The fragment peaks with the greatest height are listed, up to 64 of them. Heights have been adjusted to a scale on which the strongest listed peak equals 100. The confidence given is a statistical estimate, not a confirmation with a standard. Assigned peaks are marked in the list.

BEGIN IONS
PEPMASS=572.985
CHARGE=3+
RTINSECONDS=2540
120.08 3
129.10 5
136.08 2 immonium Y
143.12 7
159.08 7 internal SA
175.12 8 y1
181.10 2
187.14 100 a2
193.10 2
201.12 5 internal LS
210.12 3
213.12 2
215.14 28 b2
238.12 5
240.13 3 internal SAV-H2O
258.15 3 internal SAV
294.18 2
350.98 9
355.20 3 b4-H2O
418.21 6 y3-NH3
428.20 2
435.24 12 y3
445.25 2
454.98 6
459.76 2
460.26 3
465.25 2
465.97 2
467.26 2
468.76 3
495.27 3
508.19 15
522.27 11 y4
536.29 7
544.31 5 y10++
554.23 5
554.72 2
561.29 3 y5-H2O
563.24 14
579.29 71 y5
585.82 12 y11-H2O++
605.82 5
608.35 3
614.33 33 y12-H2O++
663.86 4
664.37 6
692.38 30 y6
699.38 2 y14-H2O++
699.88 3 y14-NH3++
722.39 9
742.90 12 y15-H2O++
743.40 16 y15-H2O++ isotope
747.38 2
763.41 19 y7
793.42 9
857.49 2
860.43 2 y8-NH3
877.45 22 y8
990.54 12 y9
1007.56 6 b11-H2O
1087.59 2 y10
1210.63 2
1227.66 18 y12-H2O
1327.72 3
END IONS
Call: TLSAVGTPLNALGSPYR (99%)
Mods: none | Source protein: Retinoic acid receptor RXR-gamma (RXRG, P48443) | Protein positions: 55-71

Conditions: Taxon: Homo sapiens. Enzyme: trypsin. MS2 fragmentation method: HCD.